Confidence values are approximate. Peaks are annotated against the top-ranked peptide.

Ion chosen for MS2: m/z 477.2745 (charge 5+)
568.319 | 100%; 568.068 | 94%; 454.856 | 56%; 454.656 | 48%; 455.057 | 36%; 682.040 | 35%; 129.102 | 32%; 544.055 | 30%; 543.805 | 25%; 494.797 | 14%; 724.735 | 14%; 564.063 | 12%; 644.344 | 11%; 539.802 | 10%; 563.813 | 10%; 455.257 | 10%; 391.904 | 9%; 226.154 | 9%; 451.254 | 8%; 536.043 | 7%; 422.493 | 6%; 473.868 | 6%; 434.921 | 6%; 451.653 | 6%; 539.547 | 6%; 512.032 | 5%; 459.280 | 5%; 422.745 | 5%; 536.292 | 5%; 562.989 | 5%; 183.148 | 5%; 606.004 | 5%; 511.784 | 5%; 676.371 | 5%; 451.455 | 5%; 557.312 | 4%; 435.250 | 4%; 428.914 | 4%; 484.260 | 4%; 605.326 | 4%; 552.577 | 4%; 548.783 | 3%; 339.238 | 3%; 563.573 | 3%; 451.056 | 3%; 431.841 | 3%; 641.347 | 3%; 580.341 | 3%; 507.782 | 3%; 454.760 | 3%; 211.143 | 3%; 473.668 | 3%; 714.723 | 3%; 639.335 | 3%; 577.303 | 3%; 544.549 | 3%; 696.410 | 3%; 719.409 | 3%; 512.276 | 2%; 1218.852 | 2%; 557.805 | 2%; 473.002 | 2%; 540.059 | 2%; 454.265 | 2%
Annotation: y(8)^2+ at 459.28, y(9)^2+ at 494.80, y(11)^3+ at 391.90, y(12)^3+ at 434.92, y(15)^3+ at 562.99, y(16)^3+ at 606.00, y(17)^3+ at 644.34, y(18)^3+ at 682.04, y(19)^3+ at 724.74, y(20)^5+ at 454.66, b(2) at 211.14, b(3) at 339.24, b(10)^2+ at 605.33, y(1)-H2O at 129.10, a(2) at 183.15, precursor-H2O^5+ at 473.67, precursor-NH3^5+ at 473.87, y(20)^5+ 13C at 454.86, y(20)^5+ 13C2 at 455.06, y(20)^5+ 13C3 at 455.26
Best candidate: LPKLDELRDEGKASSAKQRLK 90%
Mods: none
Monoisotopic mass: 2381.3391 Da
Residues whose order the peaks leave open: L7-D9, G11-K12, S14-K21

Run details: The sample derives from Homo sapiens. Acquired with HCD fragmentation.